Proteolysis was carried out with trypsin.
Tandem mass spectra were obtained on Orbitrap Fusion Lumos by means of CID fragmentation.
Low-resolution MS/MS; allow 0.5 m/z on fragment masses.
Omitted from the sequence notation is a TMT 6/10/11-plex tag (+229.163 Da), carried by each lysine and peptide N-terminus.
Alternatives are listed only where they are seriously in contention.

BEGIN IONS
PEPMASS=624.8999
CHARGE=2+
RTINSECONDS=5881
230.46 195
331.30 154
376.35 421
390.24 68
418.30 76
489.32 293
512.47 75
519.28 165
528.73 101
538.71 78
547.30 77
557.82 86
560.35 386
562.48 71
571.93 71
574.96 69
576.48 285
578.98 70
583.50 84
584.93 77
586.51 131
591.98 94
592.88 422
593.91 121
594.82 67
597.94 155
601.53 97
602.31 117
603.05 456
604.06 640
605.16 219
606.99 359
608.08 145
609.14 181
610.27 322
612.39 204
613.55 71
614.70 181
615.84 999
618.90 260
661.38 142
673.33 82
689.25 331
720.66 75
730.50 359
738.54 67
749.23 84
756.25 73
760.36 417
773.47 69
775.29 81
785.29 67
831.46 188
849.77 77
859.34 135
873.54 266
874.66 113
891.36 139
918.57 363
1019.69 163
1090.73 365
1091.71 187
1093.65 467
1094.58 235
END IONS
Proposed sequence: TSTGLALK (almost certain)
Calculated monoisotopic mass: 1247.7855 Da
Matched intensity: 38%
Order taken from the database: none
Peak annotations:
mz,ion
331.30,b1
376.35,y1
390.24,a2
418.30,b2
489.32,y2
519.28,b3
560.35,y3
615.84,parent-H2O(2+)
661.38,a5
673.33,y4
689.25,b5
730.50,y5
760.36,b6
831.46,y6
873.54,b7
874.66,b7 iso1
918.57,y7